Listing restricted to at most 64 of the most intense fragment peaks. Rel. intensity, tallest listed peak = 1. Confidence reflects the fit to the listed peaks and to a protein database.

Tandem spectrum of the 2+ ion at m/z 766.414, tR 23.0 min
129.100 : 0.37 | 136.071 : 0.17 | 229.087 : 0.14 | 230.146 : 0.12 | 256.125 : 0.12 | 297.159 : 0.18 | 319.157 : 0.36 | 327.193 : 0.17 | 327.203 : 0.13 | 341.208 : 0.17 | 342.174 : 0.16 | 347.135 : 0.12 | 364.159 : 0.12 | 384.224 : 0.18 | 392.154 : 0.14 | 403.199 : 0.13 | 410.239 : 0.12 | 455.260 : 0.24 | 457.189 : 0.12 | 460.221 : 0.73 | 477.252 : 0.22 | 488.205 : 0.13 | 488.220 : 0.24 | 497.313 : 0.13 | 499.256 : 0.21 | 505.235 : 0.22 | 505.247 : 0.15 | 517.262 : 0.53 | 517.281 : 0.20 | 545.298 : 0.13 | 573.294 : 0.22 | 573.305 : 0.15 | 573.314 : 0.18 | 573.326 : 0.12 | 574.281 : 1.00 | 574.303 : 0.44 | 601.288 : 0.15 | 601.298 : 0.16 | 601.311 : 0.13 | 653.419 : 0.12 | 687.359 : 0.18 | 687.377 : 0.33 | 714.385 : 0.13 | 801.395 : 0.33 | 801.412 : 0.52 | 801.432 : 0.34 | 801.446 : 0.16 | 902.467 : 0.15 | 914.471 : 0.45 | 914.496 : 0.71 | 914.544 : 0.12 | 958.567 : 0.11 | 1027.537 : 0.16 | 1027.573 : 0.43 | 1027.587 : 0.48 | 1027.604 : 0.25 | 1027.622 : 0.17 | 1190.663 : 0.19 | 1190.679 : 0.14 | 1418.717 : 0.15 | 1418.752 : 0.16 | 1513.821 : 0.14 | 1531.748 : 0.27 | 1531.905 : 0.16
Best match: LGGNYLLNIGPTKDG (prob. 99%)
Formula: C68H110N18O22
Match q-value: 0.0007
Protein: Tissue alpha-L-fucosidase (FUCA1, P04066)
Residues: 331-345
Taxon: Homo sapiens
Order not shown by the fragments: G2-N4, P11-T12, K13-G15
Peak identities: y6 574.281, y9 914.496, y5 517.262, y8 801.412, y10 1027.573, y3 319.157, b5-NH3 488.220, b5 505.235, y5-H2O 499.256, y11 1190.663, int GPTK 384.224, y7 687.359, b4 342.174, b6-NH3 601.298, y14 1418.717, int GGNY 392.154, int PTK 327.203, b7-NH3 714.385, int GPT 256.125, b9 958.567

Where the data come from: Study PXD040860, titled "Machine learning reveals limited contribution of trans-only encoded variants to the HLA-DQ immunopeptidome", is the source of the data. The sample was obtained from Homo sapiens. The sample: run type: fraction series; strain: IHW09060; material: HLA-homozygous B lymphoblastoid cells; medium: RPMI with 15% fetal bovine serum and sodium pyruvate; extract: HLA-DQ-bound peptides (SPVL3 antibody affinity eluate); fraction: RP-HPLC fraction 22. No enzymatic digestion preceded the measurement of these peptides. The measurements were made on TripleTOF 5600.